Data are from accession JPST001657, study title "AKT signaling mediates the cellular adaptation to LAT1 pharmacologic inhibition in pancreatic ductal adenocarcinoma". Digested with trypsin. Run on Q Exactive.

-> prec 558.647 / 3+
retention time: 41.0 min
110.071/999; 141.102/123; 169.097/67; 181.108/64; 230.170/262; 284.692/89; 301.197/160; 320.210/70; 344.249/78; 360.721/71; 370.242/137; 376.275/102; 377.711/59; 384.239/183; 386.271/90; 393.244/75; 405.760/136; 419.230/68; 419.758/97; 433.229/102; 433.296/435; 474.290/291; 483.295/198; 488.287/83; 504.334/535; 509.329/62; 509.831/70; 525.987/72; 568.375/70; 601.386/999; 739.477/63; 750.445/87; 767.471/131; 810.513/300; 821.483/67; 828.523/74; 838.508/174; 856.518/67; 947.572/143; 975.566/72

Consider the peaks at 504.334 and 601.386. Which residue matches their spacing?
A residue mass of 97.053, that of proline (P), matches the observed gap of 97.052.

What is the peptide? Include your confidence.
[TMT6plex]-RLS[Phospho]AQAHPAGK[TMT6plex], 0.99

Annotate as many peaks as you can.
110.07 = Imm-H; 601.39 = y4; 504.33 = y3; 433.30 = y2; 230.17 = intact tag; 384.24 = b5-H3PO4 2+; 838.51 = b6-H3PO4; 301.20 = y4 2+; 767.47 = b5-H3PO4; 141.10 = PA-CO internal; 433.23 = b5 2+; 376.28 = y1; 419.76 = b6-H3PO4 2+; 386.27 = b1; 284.69 = b3-H3PO4 2+; 488.29 = b7-H3PO4 2+; 525.99 = prec-H3PO4 3+; 975.57 = b7-H3PO4; 320.21 = b4-H3PO4 2+; 568.38 = b3-H3PO4; 169.10 = PA internal

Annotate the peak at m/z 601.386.
The ion y4 gives the peak at m/z 601.386; it corresponds to the last 4 residues (PAGK), charge 1+.